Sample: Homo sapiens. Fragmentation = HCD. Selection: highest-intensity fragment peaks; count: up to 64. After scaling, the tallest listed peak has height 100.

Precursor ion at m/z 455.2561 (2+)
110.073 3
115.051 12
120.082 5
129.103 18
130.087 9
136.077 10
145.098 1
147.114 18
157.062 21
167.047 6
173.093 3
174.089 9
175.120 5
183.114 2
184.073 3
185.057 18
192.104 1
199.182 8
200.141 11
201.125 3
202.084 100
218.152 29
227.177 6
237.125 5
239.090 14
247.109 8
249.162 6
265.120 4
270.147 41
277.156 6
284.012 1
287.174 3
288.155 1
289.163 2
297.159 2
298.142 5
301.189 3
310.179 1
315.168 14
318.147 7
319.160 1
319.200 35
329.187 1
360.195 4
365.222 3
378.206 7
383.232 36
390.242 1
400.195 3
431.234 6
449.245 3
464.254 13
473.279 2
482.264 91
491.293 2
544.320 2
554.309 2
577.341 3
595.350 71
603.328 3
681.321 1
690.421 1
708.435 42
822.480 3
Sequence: SNIIYTAK
Certainty: confident, 99%
Monoisotopic mass: 908.4967 Da
Precursor mass error: +1.0 ppm
Explained intensity: 76%
Bonds covered: 7 of 7
Source protein: DnaJ homolog subfamily B member 4 (DNAJB4, Q9UDY4)
Protein's organism: Homo sapiens
Observed mass: 908.498 Da
Explained peaks:
m/z 147.114: y1
m/z 218.152: y2
m/z 319.200: y3
m/z 482.264: y4
m/z 595.350: y5
m/z 708.435: y6
m/z 822.480: y7
m/z 202.084: b2
m/z 315.168: b3
m/z 129.103: y1-H2O
m/z 130.087: y1-NH3
m/z 200.141: y2-H2O
m/z 201.125: y2-NH3
m/z 301.189: y3-H2O
m/z 464.254: y4-H2O
m/z 577.341: y5-H2O
m/z 690.421: y6-H2O
m/z 184.073: b2-H2O
m/z 185.057: b2-NH3
m/z 297.159: b3-H2O
m/z 298.142: b3-NH3
m/z 174.089: a2
m/z 287.174: a3
m/z 145.098: internal-TA-CO
m/z 173.093: internal-TA
m/z 199.182: internal-II-CO
m/z 227.177: internal-II
m/z 237.125: internal-YT-CO
m/z 247.109: internal-YT-H2O
m/z 249.162: internal-IY-CO
m/z 265.120: internal-YT
m/z 277.156: internal-IY
m/z 360.195: internal-IYT-H2O
m/z 378.206: internal-IYT
m/z 390.242: internal-IIY
m/z 449.245: internal-IYTA
m/z 491.293: internal-IIYT
m/z 136.077: imm Y